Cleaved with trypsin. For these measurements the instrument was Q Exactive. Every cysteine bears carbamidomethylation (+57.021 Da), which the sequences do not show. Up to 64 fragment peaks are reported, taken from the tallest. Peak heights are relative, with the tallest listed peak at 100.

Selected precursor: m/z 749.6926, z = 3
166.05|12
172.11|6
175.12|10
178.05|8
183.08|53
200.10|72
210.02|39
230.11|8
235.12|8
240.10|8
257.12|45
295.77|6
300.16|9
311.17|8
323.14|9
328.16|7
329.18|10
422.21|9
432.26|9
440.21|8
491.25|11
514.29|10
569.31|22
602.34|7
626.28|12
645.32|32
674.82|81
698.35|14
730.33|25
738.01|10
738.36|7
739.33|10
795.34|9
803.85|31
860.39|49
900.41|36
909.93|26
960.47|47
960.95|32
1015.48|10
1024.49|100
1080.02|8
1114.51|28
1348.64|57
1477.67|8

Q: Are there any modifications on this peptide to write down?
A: No reportable modification.

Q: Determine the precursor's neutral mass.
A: With 1.00728 as the proton mass, (m/z − 1.00728) × 3 = 2246.056 Da.

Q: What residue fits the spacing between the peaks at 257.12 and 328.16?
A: The difference is 71.04, which corresponds to alanine (A), residue mass 71.04.

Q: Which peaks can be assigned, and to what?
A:
175.12 → y1 +R
432.26 → y4 +GTV
569.31 → y5 +H
698.35 → y6 +E
900.41 → y8 +SD
1114.51 → y10 +DV
626.28 → y11²⁺ +H
1348.64 → y12 +P
674.82 → y12²⁺
1477.67 → y13 +E
739.33 → y13²⁺
803.85 → y14²⁺ +E
860.39 → y15²⁺ +L
909.93 → y16²⁺ +V
960.47 → y17²⁺ +T
1024.49 → y19²⁺ +GA
200.10 → b2 +AQ
257.12 → b3 +G
328.16 → b4 +A
491.25 → y9-H2O²⁺
730.33 → y13-H2O²⁺
795.34 → y14-NH3²⁺
1015.48 → y19-H2O²⁺
1080.02 → y20-NH3²⁺
183.08 → b2-NH3
240.10 → b3-NH3
172.11 → a2
300.16 → a4
230.11 → int GAT
235.12 → int PH
329.18 → int GATV

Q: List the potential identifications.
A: {"AQGATVLEEPHDVSDEHGTVR": "99%"}

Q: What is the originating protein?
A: 4-hydroxyphenylpyruvate dioxygenase (RAM_41590, A0A9R0UDE8), residues 132 to 152.